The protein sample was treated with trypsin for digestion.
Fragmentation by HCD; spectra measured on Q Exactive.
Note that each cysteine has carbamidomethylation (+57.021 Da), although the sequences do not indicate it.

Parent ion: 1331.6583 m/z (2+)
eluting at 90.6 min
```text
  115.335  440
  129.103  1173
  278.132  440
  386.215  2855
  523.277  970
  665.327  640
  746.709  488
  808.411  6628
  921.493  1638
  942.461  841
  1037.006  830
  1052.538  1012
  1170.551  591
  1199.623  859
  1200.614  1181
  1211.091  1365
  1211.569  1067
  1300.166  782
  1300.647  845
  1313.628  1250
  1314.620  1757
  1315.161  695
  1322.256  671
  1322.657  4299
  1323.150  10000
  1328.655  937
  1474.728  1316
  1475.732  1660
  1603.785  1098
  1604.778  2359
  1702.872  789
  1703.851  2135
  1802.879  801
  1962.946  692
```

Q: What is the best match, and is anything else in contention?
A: QLKDNTCVVEFQ[Deamidated]FMLPTSHPNR (confidence 85%)

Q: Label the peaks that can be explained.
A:
ion	m/z
y3	386.215
y4	523.277
y7	808.411
y8	921.493
b8-NH3	942.461
y9	1052.538
b10-NH3	1170.551
y10	1199.623
y20++	1211.091
prec-H2O++	1322.657
prec-NH3++	1323.150
y11	1328.655
y12	1475.732
y13	1604.778
y14	1703.851
y15	1802.879
y16	1962.946

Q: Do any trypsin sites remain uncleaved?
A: 1 left uncut: after K3.

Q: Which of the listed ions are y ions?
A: y3, y4, y7, y8, y9, y10, y11, y12, y13, y14, y15, y16 and y20.

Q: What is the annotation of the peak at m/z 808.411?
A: m/z 808.411 is assigned as y7, that is, the last 7 residues (PTSHPNR), charge 1+.

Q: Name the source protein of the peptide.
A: Acetyl-CoA carboxylase 1 (ACACA, Q13085), residues 1170 to 1191.